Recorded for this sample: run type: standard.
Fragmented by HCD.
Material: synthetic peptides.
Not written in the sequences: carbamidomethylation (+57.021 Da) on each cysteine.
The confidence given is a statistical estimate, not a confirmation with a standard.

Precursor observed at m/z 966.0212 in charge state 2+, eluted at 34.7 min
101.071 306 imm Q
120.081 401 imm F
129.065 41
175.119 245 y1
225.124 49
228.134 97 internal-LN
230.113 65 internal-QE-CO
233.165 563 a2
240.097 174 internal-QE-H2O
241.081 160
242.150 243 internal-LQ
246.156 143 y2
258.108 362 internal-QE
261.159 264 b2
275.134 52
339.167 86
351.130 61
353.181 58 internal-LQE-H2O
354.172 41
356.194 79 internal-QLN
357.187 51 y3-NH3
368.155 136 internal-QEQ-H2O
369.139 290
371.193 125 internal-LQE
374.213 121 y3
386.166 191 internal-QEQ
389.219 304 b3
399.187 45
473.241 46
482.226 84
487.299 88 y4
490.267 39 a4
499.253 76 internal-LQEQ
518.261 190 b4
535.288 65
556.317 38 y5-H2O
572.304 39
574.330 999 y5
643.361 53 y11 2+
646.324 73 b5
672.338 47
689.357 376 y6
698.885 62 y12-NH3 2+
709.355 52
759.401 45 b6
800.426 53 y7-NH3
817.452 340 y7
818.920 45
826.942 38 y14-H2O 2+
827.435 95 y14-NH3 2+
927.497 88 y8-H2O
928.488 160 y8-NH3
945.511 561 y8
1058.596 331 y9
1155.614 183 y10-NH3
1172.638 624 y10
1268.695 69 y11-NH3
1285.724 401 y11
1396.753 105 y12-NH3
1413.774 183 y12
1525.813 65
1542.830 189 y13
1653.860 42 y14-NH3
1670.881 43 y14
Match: FLQEQLNIQKDSLQAR - confident
Mods: none
Molecular formula: C84H139N25O27
Calculated mass: 1930.0272 Da
Intensity explained: 88%
Bond coverage: 14 of 15
Measured neutral mass: 1930.028 Da
Residues whose order the peaks leave open: F1-L2